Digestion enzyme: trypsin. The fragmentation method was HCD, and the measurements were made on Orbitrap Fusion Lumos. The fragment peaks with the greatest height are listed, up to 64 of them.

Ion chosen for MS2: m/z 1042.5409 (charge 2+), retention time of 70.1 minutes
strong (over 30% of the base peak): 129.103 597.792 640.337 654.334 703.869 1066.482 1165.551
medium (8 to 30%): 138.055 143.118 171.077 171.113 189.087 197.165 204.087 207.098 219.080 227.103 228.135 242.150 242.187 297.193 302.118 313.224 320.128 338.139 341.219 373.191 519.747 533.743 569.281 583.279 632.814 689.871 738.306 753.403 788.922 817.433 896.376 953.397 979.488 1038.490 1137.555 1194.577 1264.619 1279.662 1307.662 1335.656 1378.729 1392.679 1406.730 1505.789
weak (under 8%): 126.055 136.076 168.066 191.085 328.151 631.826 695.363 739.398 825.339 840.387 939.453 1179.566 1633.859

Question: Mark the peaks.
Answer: b13(2+) = 654.334 | b14(2+) = 703.869 | b12(2+) = 597.792 | b13 = 1307.662 | b14 = 1406.730 | int(AGL) = 242.150 | b15(2+) = 753.403 | b17(2+) = 817.433 | int(MS) = 219.080 | b15 = 1505.789 | b2 = 242.187 | y2 = 207.098 | b12 = 1194.577 | int(VAG) = 228.135 | b11 = 1137.555 | a13 = 1279.662 | int(AGLV) = 341.219 | b16(2+) = 788.922 | b9 = 979.488 | int(GL) = 171.113 | b11(2+) = 569.281 | int(PE) = 227.103 | y3 = 338.139 | y3-H2O = 320.128 | y2-H2O = 189.087 | int(GL-CO) = 143.118 | a14 = 1378.729 | int(AGLM) = 373.191 | int(MS-CO) = 191.085 | b17 = 1633.859 | int(PET) = 328.151

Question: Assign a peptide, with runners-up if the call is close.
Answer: KLPETGTHDSAGLVVAGLMST - 99%

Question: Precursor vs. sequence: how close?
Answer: The calculated value is m/z 1042.5383, and the resulting error is +2.5 ppm.

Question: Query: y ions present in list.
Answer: y2 and y3.